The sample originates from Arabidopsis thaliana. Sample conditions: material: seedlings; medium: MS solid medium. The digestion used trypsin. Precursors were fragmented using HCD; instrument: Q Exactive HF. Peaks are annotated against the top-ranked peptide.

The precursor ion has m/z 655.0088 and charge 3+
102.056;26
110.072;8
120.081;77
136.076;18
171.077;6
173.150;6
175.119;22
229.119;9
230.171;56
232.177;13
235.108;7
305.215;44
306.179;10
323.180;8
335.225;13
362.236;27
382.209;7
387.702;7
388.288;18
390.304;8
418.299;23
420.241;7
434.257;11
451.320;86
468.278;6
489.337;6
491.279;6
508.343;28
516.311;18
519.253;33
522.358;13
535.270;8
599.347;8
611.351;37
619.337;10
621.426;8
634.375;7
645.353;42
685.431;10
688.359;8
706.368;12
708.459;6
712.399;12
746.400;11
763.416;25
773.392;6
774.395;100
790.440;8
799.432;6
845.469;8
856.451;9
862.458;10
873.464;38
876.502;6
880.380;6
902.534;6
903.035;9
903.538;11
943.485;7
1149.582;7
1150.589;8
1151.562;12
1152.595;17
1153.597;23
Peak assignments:
y_1 +K(+304.21)	451.320
y_2 +C(+57.02)	611.351
y_2^2	306.179
y_3 +T	712.399
y_4 +S	799.432
y_5 +G	856.451
y_6 +S	943.485
b_1 +(+304.21)-G	362.236
b_3 +PG	516.311
b_4 +E	645.353
b_5 +E	774.395
b_6 +V	873.464
a_5	746.400
a_6	845.469
EV internal	229.119
FS internal	235.108
immonium E	102.056
immonium F	120.081
tag ion	305.215
Interpretation: (+304.21)-GPGEEVFSGSTC(+57.02)K(+304.21) (firm, 99%)
Modified residues: a TMTpro tag on the N-terminus, carbamidomethylation on C12 and a TMTpro tag on K13
Precursor error: +1.6 ppm
Explained intensity: 51%
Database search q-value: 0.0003
Neutral mass: 1962.005 Da
Residues whose order the peaks leave open: P2-G3